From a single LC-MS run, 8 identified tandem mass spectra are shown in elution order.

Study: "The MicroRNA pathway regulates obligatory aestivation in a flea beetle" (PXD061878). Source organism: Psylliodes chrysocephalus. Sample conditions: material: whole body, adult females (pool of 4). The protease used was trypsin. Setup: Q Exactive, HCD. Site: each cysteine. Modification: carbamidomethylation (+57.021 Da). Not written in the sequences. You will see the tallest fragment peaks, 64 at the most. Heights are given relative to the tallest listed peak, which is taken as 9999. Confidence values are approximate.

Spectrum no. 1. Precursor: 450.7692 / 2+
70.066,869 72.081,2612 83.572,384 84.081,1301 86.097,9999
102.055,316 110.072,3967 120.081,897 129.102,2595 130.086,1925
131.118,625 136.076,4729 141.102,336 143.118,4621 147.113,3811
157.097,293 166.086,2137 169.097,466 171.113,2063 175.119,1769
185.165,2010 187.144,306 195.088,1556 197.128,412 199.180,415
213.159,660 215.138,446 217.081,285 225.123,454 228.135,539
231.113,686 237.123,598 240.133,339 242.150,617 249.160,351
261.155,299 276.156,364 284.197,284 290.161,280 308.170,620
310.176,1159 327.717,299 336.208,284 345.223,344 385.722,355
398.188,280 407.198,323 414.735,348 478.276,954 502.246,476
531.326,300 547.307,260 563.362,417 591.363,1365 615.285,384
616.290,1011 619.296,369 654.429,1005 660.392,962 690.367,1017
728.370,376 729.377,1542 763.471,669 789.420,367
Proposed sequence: HGIIGLYK (high, 99%)
Matched peaks:
  147.113 y1+
  310.176 y2+
  763.471 y7+
  195.088 b2+
  308.170 b3+
  478.276 b5+
  591.363 b6+
  129.102 y1-H2O+
  130.086 y1-NH3+
  290.161 b3-H2O+
  143.118 internal-GI-CO
  171.113 internal-GI
  284.197 internal-GII
  84.081 imm. K-NH3
  86.097 imm. L/I
  110.072 imm. H
  136.076 imm. Y

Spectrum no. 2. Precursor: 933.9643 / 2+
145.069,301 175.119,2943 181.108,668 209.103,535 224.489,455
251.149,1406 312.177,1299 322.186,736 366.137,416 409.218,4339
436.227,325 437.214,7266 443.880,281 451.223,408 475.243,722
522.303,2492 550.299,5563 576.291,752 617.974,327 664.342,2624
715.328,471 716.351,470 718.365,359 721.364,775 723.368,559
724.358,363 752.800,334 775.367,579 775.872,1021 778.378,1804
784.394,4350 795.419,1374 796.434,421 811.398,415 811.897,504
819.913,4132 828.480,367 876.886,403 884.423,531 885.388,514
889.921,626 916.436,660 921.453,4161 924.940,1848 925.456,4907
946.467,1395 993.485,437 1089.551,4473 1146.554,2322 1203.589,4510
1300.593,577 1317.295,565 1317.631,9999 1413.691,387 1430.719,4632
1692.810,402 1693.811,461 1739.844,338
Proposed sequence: VEAHLNGGPAPTFTYHR (high, 99%)
Matched peaks:
  175.119 y1+
  312.177 y2+
  475.243 y3+
  576.291 y4+
  723.368 y5+
  921.453 y7+
  1089.551 y9+
  1146.554 y10+
  1203.589 y11+
  1317.631 y12+
  1430.719 y13+
  784.394 y14++
  819.913 y15++
  884.423 y16++
  437.214 b4+
  550.299 b5+
  664.342 b6+
  721.364 b7+
  778.378 b8+
  946.467 b10+
  1692.810 b16+
  1300.593 y12-NH3+
  1413.691 y13-NH3+
  775.872 y14-NH3++
  811.398 y15-NH3++
  409.218 a4+
  522.303 a5+
  925.456 parent-NH3++
  181.108 internal-AH-CO
  209.103 internal-AH
  251.149 internal-HL
  322.186 internal-AHL
  436.227 internal-AHLN
  811.897 y15-NH3++ isotope
  1693.811 b16+ isotope

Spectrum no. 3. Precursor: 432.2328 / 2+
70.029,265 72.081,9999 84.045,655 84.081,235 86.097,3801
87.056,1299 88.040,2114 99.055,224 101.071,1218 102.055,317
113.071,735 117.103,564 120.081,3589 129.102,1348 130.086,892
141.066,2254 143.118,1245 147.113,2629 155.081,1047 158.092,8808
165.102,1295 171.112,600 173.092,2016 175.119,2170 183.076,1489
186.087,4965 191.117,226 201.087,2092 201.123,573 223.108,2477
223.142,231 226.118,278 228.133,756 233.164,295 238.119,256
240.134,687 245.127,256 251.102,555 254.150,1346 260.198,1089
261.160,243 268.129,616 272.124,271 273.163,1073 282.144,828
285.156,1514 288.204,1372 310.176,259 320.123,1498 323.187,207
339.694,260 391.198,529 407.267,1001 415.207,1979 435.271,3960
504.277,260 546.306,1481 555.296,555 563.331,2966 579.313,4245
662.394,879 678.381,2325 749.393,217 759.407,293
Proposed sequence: NAVGDFIK (fairly high, 95%)
Matched peaks:
  147.113 y1+
  260.198 y2+
  407.267 y3+
  579.313 y5+
  678.381 y6+
  339.694 y6++
  186.087 b2+
  285.156 b3+
  129.102 y1-H2O+
  130.086 y1-NH3+
  504.277 y4-H2O+
  268.129 b3-NH3+
  87.056 a1+
  158.092 a2+
  143.118 internal-AV-CO
  171.112 internal-AV
  228.133 internal-AVG
  233.164 internal-FI-CO
  261.160 internal-FI
  272.124 internal-VGD
  320.123 internal-GDF
  72.081 imm. V
  84.081 imm. K-NH3
  86.097 imm. L/I
  88.040 imm. D
  120.081 imm. F

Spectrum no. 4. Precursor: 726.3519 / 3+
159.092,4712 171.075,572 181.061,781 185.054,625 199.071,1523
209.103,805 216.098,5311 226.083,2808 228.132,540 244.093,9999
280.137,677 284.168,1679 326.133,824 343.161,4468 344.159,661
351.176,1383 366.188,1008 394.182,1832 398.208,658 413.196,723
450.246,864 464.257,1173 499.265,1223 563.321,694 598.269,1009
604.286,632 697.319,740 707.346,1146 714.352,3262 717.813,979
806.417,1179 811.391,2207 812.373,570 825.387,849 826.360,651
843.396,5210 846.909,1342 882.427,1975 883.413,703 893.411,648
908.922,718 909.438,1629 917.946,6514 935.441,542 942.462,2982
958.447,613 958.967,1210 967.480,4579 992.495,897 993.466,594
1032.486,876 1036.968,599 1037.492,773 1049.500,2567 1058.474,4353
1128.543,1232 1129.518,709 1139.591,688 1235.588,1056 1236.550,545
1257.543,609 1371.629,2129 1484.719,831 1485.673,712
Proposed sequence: NEVAAAHINEWVESQTNHK (high, 99%)
Matched peaks:
  499.265 y4+
  714.352 y6+
  843.396 y7+
  942.462 y8+
  1128.543 y9+
  1371.629 y11+
  1484.719 y12+
  811.391 y13++
  846.909 y14++
  882.427 y15++
  917.946 y16++
  967.480 y17++
  244.093 b2+
  343.161 b3+
  806.417 b8+
  1049.500 b10+
  1235.588 b11+
  825.387 y7-H2O+
  413.196 y7-H2O++
  909.438 y16-NH3++
  958.967 y17-NH3++
  226.083 b2-H2O+
  326.133 b3-NH3+
  216.098 a2+
  209.103 internal-AH
  344.159 internal-QTN
  351.176 internal-AAAH
  159.092 imm. W

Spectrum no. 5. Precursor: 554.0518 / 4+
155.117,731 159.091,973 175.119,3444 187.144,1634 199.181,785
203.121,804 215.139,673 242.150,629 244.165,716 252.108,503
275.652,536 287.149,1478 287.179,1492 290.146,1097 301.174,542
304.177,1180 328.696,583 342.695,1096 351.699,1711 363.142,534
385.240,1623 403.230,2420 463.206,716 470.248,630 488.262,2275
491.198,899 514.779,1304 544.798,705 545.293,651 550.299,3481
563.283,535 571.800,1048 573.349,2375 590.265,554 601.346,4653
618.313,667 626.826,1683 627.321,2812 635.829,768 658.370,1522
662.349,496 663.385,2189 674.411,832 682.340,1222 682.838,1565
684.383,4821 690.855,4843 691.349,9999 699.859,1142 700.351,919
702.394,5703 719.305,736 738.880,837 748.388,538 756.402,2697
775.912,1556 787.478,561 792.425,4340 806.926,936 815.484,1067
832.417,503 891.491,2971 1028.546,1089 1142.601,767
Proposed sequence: FRPSLTLQQNHVEIFLDR (high, 99%)
Matched peaks:
  175.119 y1+
  290.146 y2+
  403.230 y3+
  550.299 y4+
  275.652 y4++
  663.385 y5+
  792.425 y6+
  891.491 y7+
  1028.546 y8+
  514.779 y8++
  1142.601 y9+
  571.800 y9++
  635.829 y10++
  699.859 y11++
  756.402 y12++
  806.926 y13++
  304.177 b2+
  488.262 b4+
  601.346 b5+
  301.174 b5++
  702.394 b6+
  351.699 b6++
  815.484 b7+
  775.912 b13++
  563.283 y9-NH3++
  626.826 y10-H2O++
  627.321 y10-NH3++
  690.855 y11-H2O++
  691.349 y11-NH3++
  287.149 b2-NH3+
  470.248 b4-H2O+
  684.383 b6-H2O+
  342.695 b6-H2O++
  573.349 a5+
  787.478 a7+
  187.144 internal-LT-CO
  215.139 internal-LT
  242.150 internal-LQ
  252.108 internal-NH

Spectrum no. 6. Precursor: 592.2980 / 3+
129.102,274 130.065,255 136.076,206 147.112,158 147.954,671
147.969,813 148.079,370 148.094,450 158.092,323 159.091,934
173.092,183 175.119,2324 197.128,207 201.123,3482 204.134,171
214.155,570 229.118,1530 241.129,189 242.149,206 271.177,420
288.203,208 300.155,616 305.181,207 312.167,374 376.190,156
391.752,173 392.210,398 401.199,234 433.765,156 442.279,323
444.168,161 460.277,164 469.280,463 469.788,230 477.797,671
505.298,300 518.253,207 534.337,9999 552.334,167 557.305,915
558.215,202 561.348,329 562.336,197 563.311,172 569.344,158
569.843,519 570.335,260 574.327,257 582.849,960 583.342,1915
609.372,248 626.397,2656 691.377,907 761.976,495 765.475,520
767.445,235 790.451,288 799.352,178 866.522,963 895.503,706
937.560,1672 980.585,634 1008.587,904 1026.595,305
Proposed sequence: QIPSGSDNWVWLSTGK (fairly high, 90%)
Matched peaks:
  147.112 y1+
  204.134 y2+
  305.181 y3+
  392.210 y4+
  505.298 y5+
  691.377 y6+
  790.451 y7+
  242.149 b2+
  799.352 b8+
  129.102 y1-H2O+
  214.155 a2+
  159.091 imm. W

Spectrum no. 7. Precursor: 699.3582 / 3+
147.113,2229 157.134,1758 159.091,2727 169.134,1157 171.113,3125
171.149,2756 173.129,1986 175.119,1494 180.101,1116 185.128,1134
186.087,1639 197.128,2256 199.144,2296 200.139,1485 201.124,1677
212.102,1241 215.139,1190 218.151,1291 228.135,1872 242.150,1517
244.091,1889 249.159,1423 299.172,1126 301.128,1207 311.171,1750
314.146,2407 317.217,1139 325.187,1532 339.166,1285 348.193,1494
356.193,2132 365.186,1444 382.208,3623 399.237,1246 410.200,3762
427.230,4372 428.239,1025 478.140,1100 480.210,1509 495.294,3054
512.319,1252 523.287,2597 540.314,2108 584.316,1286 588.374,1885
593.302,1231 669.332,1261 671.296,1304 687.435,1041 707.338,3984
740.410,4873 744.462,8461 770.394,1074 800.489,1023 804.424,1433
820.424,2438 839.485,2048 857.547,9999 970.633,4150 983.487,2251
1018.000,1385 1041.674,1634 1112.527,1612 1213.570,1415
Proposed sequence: VVVNETQLTEYINIDSMK (high, 99%)
Matched peaks:
  147.113 y1+
  365.186 y3+
  480.210 y4+
  593.302 y5+
  707.338 y6+
  820.424 y7+
  983.487 y8+
  1112.527 y9+
  1213.570 y10+
  199.144 b2+
  770.394 b7+
  523.287 b5-H2O+
  171.149 a2+

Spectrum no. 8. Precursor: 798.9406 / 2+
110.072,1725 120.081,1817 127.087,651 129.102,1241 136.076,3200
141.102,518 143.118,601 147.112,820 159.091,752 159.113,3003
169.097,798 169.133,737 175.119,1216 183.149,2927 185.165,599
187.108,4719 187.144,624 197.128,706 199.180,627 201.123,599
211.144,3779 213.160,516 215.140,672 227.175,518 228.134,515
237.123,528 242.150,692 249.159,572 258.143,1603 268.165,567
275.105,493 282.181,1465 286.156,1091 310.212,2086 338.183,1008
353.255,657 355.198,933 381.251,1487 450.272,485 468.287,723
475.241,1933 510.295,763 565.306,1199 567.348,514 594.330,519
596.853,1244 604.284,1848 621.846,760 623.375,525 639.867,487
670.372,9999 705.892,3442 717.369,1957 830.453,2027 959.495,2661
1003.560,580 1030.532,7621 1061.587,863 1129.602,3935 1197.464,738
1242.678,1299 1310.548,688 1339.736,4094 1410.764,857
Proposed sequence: SVAPLVAELLEHYR (high, 99%)
Matched peaks:
  175.119 y1+
  338.183 y2+
  475.241 y3+
  604.284 y4+
  717.369 y5+
  830.453 y6+
  959.495 y7+
  1030.532 y8+
  1129.602 y9+
  565.306 y9++
  1242.678 y10+
  621.846 y10++
  1339.736 y11+
  670.372 y11++
  1410.764 y12+
  705.892 y12++
  187.108 b2+
  258.143 b3+
  355.198 b4+
  567.348 b6+
  169.097 b2-H2O+
  450.272 b5-H2O+
  159.113 a2+
  183.149 internal-PL-CO
  185.165 internal-LV-CO
  199.180 internal-LL-CO
  211.144 internal-PL
  213.160 internal-LV
  227.175 internal-LL
  268.165 internal-VAP
  282.181 internal-APL
  310.212 internal-PLV
  381.251 internal-VAPL
  510.295 internal-PLVAE
  623.375 internal-PLVAEL
  110.072 imm. H
  136.076 imm. Y